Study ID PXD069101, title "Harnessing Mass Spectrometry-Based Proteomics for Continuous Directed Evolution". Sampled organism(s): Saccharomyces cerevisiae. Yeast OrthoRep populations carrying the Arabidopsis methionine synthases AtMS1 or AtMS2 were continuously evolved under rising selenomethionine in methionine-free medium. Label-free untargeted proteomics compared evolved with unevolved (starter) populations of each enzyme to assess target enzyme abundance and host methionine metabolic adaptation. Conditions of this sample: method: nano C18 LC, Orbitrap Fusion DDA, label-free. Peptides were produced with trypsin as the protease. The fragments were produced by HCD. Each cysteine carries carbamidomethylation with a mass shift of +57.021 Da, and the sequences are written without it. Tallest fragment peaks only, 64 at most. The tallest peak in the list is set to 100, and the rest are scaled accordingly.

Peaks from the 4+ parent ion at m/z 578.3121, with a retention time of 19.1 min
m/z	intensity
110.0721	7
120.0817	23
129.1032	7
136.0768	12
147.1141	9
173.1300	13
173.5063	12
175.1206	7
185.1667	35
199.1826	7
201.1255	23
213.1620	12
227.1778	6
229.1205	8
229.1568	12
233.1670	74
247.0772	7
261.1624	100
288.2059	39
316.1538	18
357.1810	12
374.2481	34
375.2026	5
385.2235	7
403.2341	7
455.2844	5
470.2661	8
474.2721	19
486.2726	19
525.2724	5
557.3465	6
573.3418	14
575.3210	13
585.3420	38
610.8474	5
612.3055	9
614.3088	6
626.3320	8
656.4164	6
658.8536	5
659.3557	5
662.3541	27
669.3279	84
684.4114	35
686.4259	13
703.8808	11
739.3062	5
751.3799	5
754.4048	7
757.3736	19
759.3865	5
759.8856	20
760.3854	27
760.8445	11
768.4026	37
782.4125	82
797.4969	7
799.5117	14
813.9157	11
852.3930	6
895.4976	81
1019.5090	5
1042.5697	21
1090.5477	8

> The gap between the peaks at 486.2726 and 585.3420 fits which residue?
It works out to 99.0694, which fits valine (V) (residue mass 99.0684).

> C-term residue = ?
R = arginine.

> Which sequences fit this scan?
RIDTVVISAQHADEISTADLR (confidence 0.99)

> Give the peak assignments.
110.0721 is imm. H | 175.1206 is y(1) | 288.2059 is y(2) | 316.1538 is int(DTV) | 385.2235 is b(3) | 403.2341 is y(3) | 474.2721 is y(4) | 486.2726 is b(4) | 557.3465 is a(5) | 575.3210 is y(5) | 585.3420 is b(5) | 610.8474 is b(11)^2 | 614.3088 is y(11)^2 | 656.4164 is a(6) | 662.3541 is y(6) | 669.3279 is y(12)-H2O^2 | 684.4114 is b(6) | 703.8808 is b(13)^2 | 757.3736 is y(14)^2 | 759.8856 is b(14)-NH3^2 | 760.3854 is b(14)-NH3^2 iso1 | 768.4026 is b(14)^2 | 797.4969 is b(7) | 813.9157 is y(15)^2 | 1019.5090 is y(9) | 1090.5477 is y(10)

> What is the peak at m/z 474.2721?
Ion: y(4). m/z: 474.2721. Corresponds to the last 4 residues (ADLR), charge 1+.

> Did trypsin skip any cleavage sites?
1; cleavage was missed after R1.